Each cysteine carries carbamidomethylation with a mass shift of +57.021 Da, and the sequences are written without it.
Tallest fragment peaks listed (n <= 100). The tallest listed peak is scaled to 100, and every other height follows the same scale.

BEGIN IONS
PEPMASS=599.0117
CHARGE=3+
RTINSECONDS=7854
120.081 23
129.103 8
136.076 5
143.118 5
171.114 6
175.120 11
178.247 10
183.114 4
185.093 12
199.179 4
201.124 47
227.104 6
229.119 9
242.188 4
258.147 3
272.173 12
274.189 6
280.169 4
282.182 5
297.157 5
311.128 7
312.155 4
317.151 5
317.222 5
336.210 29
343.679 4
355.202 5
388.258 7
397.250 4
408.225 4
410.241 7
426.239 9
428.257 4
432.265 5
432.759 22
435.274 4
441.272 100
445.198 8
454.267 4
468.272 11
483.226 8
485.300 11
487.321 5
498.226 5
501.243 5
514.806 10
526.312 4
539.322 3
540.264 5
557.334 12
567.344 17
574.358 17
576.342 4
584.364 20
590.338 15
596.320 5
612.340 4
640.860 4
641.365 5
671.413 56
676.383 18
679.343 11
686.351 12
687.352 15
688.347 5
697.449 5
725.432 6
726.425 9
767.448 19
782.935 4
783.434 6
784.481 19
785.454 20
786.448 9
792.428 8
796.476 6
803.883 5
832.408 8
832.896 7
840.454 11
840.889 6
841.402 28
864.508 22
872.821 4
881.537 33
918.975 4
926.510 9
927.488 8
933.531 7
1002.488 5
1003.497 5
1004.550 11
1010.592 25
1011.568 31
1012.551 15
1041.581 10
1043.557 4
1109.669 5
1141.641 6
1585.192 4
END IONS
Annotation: 317.222 (y3), 388.258 (y4), 487.321 (y5), 574.358 (y6), 671.413 (y7), 336.210 (y7^2+), 784.481 (y8), 1010.592 (y10), 1109.669 (y11), 229.119 (b2), 445.198 (b4), 785.454 (b7), 129.103 (y1-H2O), 557.334 (y6-NH3), 540.264 (b5-H2O), 767.448 (b7-H2O), 201.124 (a2), 258.147 (internal SVA), 355.202 (internal PSVA), 397.250 (internal LPSV), 426.239 (internal PSVAA), 454.267 (internal KVPE)
Potential peptides:
1. DLDTIKVPELPSVAAVK	98%
Chemical formula: C81H139N19O26 | Theoretical neutral mass: 1794.0139 Da | Intensity explained: 29% | Protein: Delta(12) fatty acid desaturase fat-2 (fat-2, G5EGA5) | Location: 13-29 | Measured neutral mass: 1794.013 Da

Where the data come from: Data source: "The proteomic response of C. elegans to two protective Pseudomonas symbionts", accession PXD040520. The material is from Caenorhabditis elegans. The proteins were cleaved with trypsin. The spectra come from Orbitrap Fusion Lumos, and fragmentation was by HCD.